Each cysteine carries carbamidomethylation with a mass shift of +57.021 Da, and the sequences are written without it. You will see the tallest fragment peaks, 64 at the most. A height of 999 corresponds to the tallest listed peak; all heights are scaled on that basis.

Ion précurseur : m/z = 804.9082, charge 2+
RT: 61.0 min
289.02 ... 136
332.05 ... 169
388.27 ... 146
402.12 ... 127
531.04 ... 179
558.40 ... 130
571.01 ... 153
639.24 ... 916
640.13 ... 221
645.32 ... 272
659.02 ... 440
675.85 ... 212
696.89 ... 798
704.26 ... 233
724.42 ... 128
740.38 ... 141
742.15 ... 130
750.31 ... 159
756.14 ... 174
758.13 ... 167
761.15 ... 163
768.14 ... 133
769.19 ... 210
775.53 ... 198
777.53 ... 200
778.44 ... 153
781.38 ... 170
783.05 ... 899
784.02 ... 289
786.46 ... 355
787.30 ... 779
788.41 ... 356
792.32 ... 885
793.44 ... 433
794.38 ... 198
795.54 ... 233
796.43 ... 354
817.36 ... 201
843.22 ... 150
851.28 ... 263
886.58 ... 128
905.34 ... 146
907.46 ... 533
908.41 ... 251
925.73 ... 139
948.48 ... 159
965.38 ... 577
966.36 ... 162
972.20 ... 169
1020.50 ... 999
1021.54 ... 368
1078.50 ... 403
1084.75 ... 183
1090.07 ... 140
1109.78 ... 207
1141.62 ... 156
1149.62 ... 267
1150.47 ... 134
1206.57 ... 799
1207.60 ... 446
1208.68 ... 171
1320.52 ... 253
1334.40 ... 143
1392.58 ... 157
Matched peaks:
* 332.05 = b_3
* 388.27 = y_3
* 558.40 = y_5
* 571.01 = b_6-H2O
* 639.24 = y_12^2+
* 645.32 = y_6
* 696.89 = y_13^2+
* 792.32 = y_7
* 793.44 = y_7 13C
* 817.36 = b_8
* 907.46 = y_8
* 908.41 = y_8 13C
* 1020.50 = y_9
* 1021.54 = y_9 13C
* 1149.62 = y_10
* 1150.47 = y_10 13C
* 1206.57 = y_11
* 1207.60 = y_11 13C
* 1334.40 = b_13
* 1392.58 = y_13
Best candidate: SEDAGELDFSGLLKK
Conf.: almost certain, 99%
Modified residues: none
Calculated monoisotopic mass: 1607.8043 Da
Intensity explained: 44%
Order not shown by the fragments: S1-E2, G11-L12

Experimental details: Peptides were generated by digestion with trypsin. The fragments were produced by CID. Low-resolution MS/MS; allow 0.5 m/z on fragment masses.